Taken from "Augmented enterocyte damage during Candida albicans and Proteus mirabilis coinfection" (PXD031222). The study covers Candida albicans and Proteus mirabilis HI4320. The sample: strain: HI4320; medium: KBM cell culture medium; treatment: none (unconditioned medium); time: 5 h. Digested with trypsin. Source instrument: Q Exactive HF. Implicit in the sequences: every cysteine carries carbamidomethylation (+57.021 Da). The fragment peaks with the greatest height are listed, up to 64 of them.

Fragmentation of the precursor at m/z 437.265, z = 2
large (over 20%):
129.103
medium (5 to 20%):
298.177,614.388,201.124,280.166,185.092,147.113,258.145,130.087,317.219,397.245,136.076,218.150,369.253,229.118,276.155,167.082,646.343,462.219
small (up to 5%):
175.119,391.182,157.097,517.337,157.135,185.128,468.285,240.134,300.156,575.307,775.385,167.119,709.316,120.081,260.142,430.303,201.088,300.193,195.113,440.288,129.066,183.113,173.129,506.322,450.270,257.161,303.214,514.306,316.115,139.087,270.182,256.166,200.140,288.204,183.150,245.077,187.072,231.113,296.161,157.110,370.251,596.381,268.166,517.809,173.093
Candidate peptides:
* MKPSIVAK, firm
PTMs: none | Formula: C39H72N10O10S | Calculated mass: 872.5154 Da | Taxon: Proteus mirabilis | Observed mass: 872.515 Da
Matched peaks:
m/z 129.103: y1-H2O
m/z 298.177: internal PSI
m/z 614.388: y6
m/z 201.124: y2-NH3
m/z 280.166: internal PSI-H2O
m/z 147.113: y1
m/z 130.087: y1-NH3
m/z 317.219: y3
m/z 397.245: internal PSIV
m/z 218.150: y2
m/z 517.337: y5
m/z 468.285: internal PSIVA
m/z 260.142: b2
m/z 430.303: y4
m/z 300.193: y3-NH3
m/z 200.140: y2-H2O
m/z 596.381: y6-H2O